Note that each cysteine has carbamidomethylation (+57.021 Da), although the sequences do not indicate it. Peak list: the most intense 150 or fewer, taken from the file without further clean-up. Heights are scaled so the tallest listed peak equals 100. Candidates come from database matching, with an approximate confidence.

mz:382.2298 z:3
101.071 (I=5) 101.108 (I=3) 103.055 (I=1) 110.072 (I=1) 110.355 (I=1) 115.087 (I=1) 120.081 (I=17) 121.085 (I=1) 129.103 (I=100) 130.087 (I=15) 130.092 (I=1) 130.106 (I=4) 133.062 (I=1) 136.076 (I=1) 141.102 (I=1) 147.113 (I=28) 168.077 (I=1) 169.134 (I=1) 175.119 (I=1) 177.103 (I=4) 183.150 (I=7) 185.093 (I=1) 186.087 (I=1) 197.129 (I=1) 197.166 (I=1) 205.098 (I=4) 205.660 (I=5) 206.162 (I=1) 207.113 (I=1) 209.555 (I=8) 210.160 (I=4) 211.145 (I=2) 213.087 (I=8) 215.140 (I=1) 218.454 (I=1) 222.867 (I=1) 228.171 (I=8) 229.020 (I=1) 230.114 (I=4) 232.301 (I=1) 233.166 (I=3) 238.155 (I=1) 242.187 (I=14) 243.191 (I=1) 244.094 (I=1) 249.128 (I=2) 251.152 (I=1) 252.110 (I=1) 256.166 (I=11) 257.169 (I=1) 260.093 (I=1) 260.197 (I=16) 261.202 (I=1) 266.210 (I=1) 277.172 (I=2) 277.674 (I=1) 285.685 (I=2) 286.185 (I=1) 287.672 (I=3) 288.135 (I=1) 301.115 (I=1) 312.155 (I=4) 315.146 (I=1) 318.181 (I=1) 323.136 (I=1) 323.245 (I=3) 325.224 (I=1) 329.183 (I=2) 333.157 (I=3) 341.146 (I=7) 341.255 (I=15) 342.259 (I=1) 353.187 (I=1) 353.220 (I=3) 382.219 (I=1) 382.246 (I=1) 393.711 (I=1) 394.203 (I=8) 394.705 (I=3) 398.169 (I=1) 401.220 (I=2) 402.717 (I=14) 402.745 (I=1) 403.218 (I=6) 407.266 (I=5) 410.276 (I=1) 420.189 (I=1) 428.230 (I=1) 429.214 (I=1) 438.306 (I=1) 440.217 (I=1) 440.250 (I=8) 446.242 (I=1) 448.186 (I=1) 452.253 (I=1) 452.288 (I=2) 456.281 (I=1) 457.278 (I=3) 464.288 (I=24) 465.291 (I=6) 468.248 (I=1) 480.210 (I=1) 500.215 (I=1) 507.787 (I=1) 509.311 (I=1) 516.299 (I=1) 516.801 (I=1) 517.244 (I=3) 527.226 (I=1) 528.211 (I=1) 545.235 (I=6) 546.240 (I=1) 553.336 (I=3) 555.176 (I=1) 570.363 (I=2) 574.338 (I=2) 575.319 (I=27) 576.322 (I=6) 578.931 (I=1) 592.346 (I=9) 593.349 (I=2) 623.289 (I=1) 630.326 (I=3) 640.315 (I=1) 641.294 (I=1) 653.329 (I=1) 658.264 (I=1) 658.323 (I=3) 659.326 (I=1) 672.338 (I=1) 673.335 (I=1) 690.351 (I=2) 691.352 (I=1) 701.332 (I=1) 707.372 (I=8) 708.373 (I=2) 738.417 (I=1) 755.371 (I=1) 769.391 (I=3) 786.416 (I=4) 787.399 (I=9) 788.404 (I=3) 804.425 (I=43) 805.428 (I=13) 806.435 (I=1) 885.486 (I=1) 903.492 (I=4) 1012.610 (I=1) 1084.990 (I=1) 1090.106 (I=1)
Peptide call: IKVPDQGFIK 0.99
Elemental formula: C54H89N13O14
Monoisotopic mass: 1143.6652 Da
Cleavages seen: 9 of 9
Fragment matches: 101.07 [imm. Q], 101.11 [imm. K], 120.08 [imm. F], 121.09 [imm. F+i], 129.10 [y1-H2O], 130.09 [y1-NH3], 130.11 [y1-H2O+i], 147.11 [y1], 169.13 [internal VP-CO], 177.10 [internal GF-CO], 185.09 [internal PD-CO], 186.09 [internal QG], 197.13 [internal VP], 205.10 [internal GF], 211.15 [b4-NH3(2+)], 213.09 [internal PD], 228.17 [internal KV], 242.19 [b2], 243.19 [b2+i], 244.09 [internal DQ], 260.20 [y2], 261.20 [y2+i], 277.17 [b5(2+)], 277.67 [b5(2+)+i], 301.12 [internal DQG], 312.16 [internal VPD], 318.18 [internal GFI], 323.25 [b3-H2O], 325.22 [internal KVP], 333.16 [internal QGF], 341.15 [internal PDQ], 341.26 [b3], 342.26 [b3+i], 393.71 [y7-H2O(2+)], 394.20 [y7-NH3(2+)], 394.71 [y7-NH3(2+)+i], 398.17 [internal PDQG], 402.72 [y7(2+)], 403.22 [y7(2+)+i], 407.27 [y3], 438.31 [b4], 440.22 [internal VPDQ], 440.25 [internal KVPD], 446.24 [internal QGFI], 448.19 [internal DQGF], 452.25 [y8(2+)], 464.29 [y4], 465.29 [y4+i], 507.79 [y9-NH3(2+)], 516.30 [y9(2+)], 516.80 [y9(2+)+i], 545.24 [internal PDQGF], 546.24 [internal PDQGF+i], 553.34 [b5], 575.32 [y5-NH3], 576.32 [y5-NH3+i], 592.35 [y5], 593.35 [y5+i], 658.32 [internal PDQGFI], 659.33 [internal PDQGFI+i], 690.35 [y6-NH3], 691.35 [y6-NH3+i], 707.37 [y6], 708.37 [y6+i], 738.42 [b7], 786.42 [y7-H2O], 787.40 [y7-NH3], 788.40 [y7-NH3+i], 804.43 [y7], 805.43 [y7+i], 806.44 [y7+2i], 885.49 [b8], 903.49 [y8]

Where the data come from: The sample derives from Homo sapiens. Conditions of this sample: material: stimulated saliva; extract: LysC and trypsin digest; method: nano-LC C18 reversed phase, Q Exactive HF, top12 DDA HCD. Acquired with HCD fragmentation.